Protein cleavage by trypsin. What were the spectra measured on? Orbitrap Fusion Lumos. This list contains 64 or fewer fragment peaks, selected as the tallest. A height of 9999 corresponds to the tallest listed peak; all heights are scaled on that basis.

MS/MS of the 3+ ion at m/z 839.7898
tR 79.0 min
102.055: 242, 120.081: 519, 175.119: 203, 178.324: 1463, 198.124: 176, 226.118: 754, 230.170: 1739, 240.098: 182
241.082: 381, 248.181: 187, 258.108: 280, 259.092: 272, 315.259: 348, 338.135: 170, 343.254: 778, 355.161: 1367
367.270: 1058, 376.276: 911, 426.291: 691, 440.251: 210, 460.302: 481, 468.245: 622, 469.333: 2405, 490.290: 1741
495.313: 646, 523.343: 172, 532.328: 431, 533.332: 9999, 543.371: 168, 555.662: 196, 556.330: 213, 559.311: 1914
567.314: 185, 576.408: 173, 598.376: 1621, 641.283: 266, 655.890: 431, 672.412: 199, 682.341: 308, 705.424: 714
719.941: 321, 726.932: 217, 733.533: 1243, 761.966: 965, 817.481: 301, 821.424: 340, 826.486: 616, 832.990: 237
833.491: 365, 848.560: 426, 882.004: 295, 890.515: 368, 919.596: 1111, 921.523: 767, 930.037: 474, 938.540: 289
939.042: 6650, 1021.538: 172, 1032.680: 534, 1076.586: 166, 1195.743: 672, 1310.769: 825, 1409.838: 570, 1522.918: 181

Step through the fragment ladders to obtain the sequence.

The precursor sits at m/z 839.7898 with charge 3+, so the neutral mass is 2516.348 Da.

The y-ion series, read from the C-terminus, with a start of 19.018 (water plus a proton):
y1 376.276: +357.258 = K(+229.16)
y2 733.533: +357.257 = K(+229.16)
y3 848.560: +115.027 = D
y4 919.596: +71.036 = A
y5 1032.680: +113.084 = L/I
y6 1195.743: +163.063 = Y
y7 1310.769: +115.026 = D
y8 1409.838: +99.069 = V
y9 1522.918: +113.080 = L/I
From the last y ion to the whole peptide (MH+): 994.44 = a gap of unknown composition

b ions read from the N-terminal end; the starting point is a proton (1.007):
b1 343.254: +342.247 = L/I with the terminal +229.16
b2 490.290: +147.036 = M(+15.99)
b3 641.283: +150.993 = C(+47.98)

The complement of y 1522.918 lies 354.16 from b 641.283: a gap of unknown composition

That gives [+229.1629]-LM[+15.9949]C[+47.9847][354.16 Da]LVDYLADK[+229.1629]K[+229.1629]; these steps do not settle the rest. Any L could be I.

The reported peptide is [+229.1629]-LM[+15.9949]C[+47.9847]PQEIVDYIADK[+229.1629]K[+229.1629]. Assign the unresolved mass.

- PQE: calculated 354.154, observed 354.16
Whole peptide: calculated 2516.347 Da, measured 2516.348.

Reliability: 90%
Explained peaks:
- Imm-E, 102.055
- int(PQ-CO), 198.124
- int(PQ), 226.118
- tag ion, 230.170
- int(QE-H2O), 240.098
- int(QE), 258.108
- a1, 315.259
- b1, 343.254
- int(PQE), 355.161
- y2^2, 367.270
- y1, 376.276
- b2-CH4SO, 426.291
- y4^2, 460.302
- int(PQEI), 468.245
- b2, 490.290
- int(PQEIV), 567.314
- y6^2, 598.376
- b3, 641.283
- y7^2, 655.890
- int(PQEIVD), 682.341
- y8^2, 705.424
- y2, 733.533
- y9^2, 761.966
- y10-H2O^2, 817.481
- y10^2, 826.486
- y3, 848.560
- y11-NH3^2, 882.004
- y11^2, 890.515
- y4, 919.596
- y12-H2O^2, 930.037
- y12^2, 939.042
- y5, 1032.680
- y6, 1195.743
- y7, 1310.769
- y8, 1409.838
- y9, 1522.918